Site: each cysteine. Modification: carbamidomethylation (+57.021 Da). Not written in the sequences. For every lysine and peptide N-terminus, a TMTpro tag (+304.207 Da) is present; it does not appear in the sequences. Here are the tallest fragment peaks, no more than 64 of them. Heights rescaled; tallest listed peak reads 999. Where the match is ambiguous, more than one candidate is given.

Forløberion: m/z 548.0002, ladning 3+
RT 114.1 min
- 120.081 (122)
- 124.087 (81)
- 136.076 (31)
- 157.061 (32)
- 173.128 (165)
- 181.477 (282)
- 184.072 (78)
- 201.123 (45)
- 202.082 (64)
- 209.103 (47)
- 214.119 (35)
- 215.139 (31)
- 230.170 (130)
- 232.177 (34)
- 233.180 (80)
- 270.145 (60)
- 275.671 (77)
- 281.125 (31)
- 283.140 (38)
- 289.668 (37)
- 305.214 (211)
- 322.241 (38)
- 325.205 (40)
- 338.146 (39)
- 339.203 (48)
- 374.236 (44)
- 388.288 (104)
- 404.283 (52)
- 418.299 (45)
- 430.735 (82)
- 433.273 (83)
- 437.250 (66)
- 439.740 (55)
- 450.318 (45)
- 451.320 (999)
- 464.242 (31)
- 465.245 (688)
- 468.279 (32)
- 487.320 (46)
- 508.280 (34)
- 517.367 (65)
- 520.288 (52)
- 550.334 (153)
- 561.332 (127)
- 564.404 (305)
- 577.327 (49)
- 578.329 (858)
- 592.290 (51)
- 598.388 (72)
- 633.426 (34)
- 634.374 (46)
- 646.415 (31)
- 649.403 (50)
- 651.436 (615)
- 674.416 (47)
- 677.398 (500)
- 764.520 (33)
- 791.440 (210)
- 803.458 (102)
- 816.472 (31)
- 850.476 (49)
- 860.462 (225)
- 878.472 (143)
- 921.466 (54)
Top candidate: CIVNSISLK (confidence 99%)
Modified residues: only the fixed ones
Molecular formula: C60[13C]14H130N14[15N]4O20S
Monoisotopic mass: 1640.9781 Da
Matched intensity: 68%
Cleavages seen: 8 of 8
Neutral mass: 1640.979 Da
Residues the ladder does not order: none
Assignments: 173.128 -> internal SI-28, 184.072 -> internal NS-18, 201.123 -> internal SI, 202.082 -> internal NS, 214.119 -> internal VN, 305.214 -> cleaved tag, 437.250 -> a1, 451.320 -> y1, 465.245 -> b1, 550.334 -> a2, 564.404 -> y2, 578.329 -> b2, 633.426 -> y3-18, 649.403 -> a3, 651.436 -> y3, 677.398 -> b3, 764.520 -> y4, 791.440 -> b4, 850.476 -> a5, 860.462 -> b5-18, 878.472 -> b5

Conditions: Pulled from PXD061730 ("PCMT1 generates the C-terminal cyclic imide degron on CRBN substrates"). Organisms in this study: Homo sapiens and Mus musculus. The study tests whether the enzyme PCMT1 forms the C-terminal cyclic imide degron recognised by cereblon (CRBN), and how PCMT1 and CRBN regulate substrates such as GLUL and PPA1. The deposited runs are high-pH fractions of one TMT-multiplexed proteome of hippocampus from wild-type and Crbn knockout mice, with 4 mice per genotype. Sample details: run type: fraction series; material: hippocampus; tmt channels: wild type and Crbn knockout mice (4 each); fraction: 7. Protease used: trypsin. MS instrument: Orbitrap Eclipse | fragmentation: HCD.